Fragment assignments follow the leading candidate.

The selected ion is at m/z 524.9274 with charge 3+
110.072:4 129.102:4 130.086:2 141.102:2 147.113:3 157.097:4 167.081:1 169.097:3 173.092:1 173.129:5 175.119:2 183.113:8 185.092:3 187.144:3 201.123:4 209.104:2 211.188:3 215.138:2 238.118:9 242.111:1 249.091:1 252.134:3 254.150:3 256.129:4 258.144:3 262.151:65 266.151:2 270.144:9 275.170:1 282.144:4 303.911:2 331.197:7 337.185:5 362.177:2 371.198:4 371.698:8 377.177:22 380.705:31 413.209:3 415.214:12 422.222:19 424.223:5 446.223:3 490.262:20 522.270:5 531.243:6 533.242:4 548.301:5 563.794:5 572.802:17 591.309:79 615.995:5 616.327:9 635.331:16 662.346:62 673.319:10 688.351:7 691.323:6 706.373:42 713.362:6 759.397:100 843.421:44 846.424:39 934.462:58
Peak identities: 147.113 is y1 +K, 275.170 is y2 +Q, 548.301 is y5 +TAT, 635.331 is y6 +S, 706.373 is y7 +A, 843.421 is y8 +H, 422.222 is y8 2+, 522.270 is y10 2+ +TV, 572.802 is y11 2+ +T, 282.144 is b3 +[Gln->pyro-Glu]-QGL, 129.102 is y1-H2O, 130.086 is y1-NH3, 258.144 is y2-NH3, 688.351 is y7-H2O, 413.209 is y8-H2O 2+, 563.794 is y11-H2O 2+, 254.150 is a3, 110.072 is Imm-H
Call: [Gln->pyro-Glu]-QGLM[Oxidation]TTVHASTATQK
P(correct): 0.99
Modified residues: cyclisation to pyroglutamate on the N-terminus and oxidation on M4 | Calculated mass: 1571.7614 Da | Matched intensity: 23% | Order not fixed by the main ion series: Q1-L3, T6-V7, T11-T13

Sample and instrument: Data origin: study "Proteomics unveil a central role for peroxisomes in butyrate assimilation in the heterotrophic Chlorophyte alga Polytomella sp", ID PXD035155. In terms of species, the sample is from Polytomella sp. SAG 198.80. Recorded for this sample: strain: SAG 198.80; material: cells; medium: HAP medium with acetate (1 gC/L); time: exponential growth phase. The digesting enzyme was trypsin. Recorded on Q Exactive HF.